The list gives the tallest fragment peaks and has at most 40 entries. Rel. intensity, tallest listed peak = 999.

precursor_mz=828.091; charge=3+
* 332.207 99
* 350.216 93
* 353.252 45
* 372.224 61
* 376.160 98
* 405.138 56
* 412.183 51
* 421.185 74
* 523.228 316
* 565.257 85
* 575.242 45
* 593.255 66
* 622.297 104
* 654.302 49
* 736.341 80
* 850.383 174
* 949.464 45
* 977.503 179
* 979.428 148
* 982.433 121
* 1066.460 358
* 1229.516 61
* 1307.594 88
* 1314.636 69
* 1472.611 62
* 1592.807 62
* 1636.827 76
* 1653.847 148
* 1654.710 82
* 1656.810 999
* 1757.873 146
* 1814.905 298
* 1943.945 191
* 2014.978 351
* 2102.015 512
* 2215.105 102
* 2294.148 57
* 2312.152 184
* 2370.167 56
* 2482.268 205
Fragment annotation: {"y12": 1314.636, "y16": 1656.810, "y17": 1757.873, "y18": 1814.905, "y19": 1943.945, "y20": 2014.978, "y21": 2102.015, "y22": 2215.105, "y23-H2O": 2294.148, "y23": 2312.152, "prec": 2482.268}
Matches:
- LGPLSAEGTTGLAPAGQTSEESRPR | 90%
Elemental formula: C103H172N32O39
Theoretical neutral mass: 2481.2459 Da
Explained intensity: 51%
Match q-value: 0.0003
Neutral mass: 2481.251 Da
Stretches of unproven order: L1-G2, T10-A13, P14-R25

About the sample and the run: Species of origin: Homo sapiens. The peptides come from proteins digested with trypsin. Mass spectrometer: timsTOF Pro. Peaks come from MaxQuant's processed lists, in which most multiply charged fragments are given as 1+.